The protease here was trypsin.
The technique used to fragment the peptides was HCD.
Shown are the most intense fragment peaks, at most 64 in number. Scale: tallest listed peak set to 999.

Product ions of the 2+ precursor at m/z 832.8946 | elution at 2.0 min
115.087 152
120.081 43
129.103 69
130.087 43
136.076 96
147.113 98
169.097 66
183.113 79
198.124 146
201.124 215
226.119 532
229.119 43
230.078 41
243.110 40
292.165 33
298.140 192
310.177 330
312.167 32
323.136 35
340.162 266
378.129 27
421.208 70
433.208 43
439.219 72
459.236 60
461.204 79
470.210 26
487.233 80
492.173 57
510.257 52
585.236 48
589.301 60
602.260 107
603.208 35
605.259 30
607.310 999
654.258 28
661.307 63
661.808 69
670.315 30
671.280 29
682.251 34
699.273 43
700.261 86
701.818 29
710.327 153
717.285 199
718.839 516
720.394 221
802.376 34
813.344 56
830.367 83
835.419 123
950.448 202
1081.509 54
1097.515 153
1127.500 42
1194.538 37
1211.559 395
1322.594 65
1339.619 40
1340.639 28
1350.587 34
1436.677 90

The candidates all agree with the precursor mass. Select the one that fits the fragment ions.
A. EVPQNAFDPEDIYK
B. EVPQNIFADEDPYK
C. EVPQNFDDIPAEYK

C, which is EVPQNFDDIPAEYK.

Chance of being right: 0.99
Labelled peaks:
| m/z | ion |
|---|---|
| 147.113 | y1 |
| 310.177 | y2 |
| 439.219 | y3 |
| 510.257 | y4 |
| 607.310 | y5 |
| 720.394 | y6 |
| 835.419 | y7 |
| 950.448 | y8 |
| 1097.515 | y9 |
| 1211.559 | y10 |
| 1339.619 | y11 |
| 670.315 | y11 2+ |
| 1436.677 | y12 |
| 718.839 | y12 2+ |
| 229.119 | b2 |
| 830.367 | b7 |
| 129.103 | y1-H2O |
| 130.087 | y1-NH3 |
| 292.165 | y2-H2O |
| 421.208 | y3-H2O |
| 589.301 | y5-H2O |
| 1194.538 | y10-NH3 |
| 1322.594 | y11-NH3 |
| 661.307 | y11-H2O 2+ |
| 710.327 | y12-NH3 2+ |
| 813.344 | b7-NH3 |
| 201.124 | a2 |
| 802.376 | a7 |
| 169.097 | internal-PA |
| 198.124 | internal-PQ-CO |
| 226.119 | internal-PQ |
| 243.110 | internal-QN |
| 298.140 | internal-PAE |
| 340.162 | internal-PQN |
| 378.129 | internal-FDD |
| 461.204 | internal-PAEY |
| 487.233 | internal-PQNF |
| 492.173 | internal-NFDD |
| 602.260 | internal-PQNFD |
| 717.285 | internal-PQNFDD |
| 120.081 | imm. F |
| 136.076 | imm. Y |
| 661.808 | y11-H2O 2+ M+1 |